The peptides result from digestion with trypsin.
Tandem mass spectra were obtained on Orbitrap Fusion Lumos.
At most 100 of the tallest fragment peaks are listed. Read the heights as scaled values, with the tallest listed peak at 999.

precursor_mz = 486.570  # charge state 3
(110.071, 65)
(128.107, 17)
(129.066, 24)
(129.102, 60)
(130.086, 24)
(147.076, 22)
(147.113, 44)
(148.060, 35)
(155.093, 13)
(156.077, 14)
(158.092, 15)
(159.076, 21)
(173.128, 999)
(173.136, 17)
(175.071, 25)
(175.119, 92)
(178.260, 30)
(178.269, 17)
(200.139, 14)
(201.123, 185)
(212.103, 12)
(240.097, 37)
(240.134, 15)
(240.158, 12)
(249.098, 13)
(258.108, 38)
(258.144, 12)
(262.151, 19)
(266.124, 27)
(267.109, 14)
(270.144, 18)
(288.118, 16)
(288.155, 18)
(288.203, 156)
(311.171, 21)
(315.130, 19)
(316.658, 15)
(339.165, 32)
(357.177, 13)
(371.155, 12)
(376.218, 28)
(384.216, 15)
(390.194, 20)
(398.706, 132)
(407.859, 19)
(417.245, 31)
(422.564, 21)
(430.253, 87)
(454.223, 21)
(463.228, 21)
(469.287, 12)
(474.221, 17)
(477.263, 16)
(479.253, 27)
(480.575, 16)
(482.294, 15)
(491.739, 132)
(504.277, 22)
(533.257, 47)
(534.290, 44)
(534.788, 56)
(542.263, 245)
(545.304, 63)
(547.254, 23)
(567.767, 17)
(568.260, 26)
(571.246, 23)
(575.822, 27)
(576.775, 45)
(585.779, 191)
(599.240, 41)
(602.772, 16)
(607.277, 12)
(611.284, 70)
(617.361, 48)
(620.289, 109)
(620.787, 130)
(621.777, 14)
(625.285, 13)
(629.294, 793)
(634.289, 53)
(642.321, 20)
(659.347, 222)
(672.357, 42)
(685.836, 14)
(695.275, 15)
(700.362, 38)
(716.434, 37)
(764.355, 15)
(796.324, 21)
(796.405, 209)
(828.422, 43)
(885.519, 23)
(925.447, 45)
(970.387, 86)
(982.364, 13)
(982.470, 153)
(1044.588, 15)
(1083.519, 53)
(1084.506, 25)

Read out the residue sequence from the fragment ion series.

Converting the precursor at m/z 486.570 (3+) to neutral mass gives 1456.688 Da.

y series, C-terminal residue first, counted from water plus a proton (19.018):
y1 175.119: +156.101 = R
y2 288.203: +113.084 = L/I
y3 417.245: +129.042 = E
y4 545.304: +128.059 = Q
y5 659.347: +114.043 = N
y6 796.405: +137.058 = H
y7 925.447: +129.042 = E
y8 982.470: +57.023 = G
y9 1083.519: +101.049 = T
Subtract the last y ion from the whole peptide (MH+): 374.18 = a gap of unknown composition

Beginning at a proton (1.007), read the b ions from the N-terminus:
b2 201.123: +200.116 = a gap that may be L/I + S, or T + V (this step gives no order)
b3 288.155: +87.032 = S
b? 533.257: +245.102 = a gap that may be M + N (this step gives no order)

The complement of y 1083.519 lies 87.03 from b 288.155: S

So far the sequence reads <200.116>SSTGEHNQELR, with masses in place of the unread parts. I and L are not distinguished.

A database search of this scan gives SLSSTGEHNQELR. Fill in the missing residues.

200.116 = SL (calculated 200.116)
The peptide's calculated mass is 1456.691 Da.

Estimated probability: 0.99
Explained peaks:
110.071 → Imm-H
147.076 → int. SS-28
158.092 → y1-17
159.076 → int. TG
173.128 → a2
175.071 → int. SS
175.119 → y1
201.123 → b2
240.097 → int. QE-18
249.098 → int. EH-18
258.108 → int. QE
267.109 → int. EH
270.144 → b3-18
288.118 → int. TGE
288.155 → b3
288.203 → y2
357.177 → b4-18
390.194 → y6-17^2+
398.706 → y6^2+
417.245 → y3
454.223 → y7-18^2+
463.228 → y7^2+
491.739 → y8^2+
533.257 → b6
542.263 → y9^2+
545.304 → y4
576.775 → y10-18^2+
585.779 → y10^2+
620.289 → y11-18^2+
620.787 → y11-17^2+
629.294 → y11^2+
642.321 → y5-17
659.347 → y5
685.836 → y12^2+
796.405 → y6
925.447 → y7
982.470 → y8
1083.519 → y9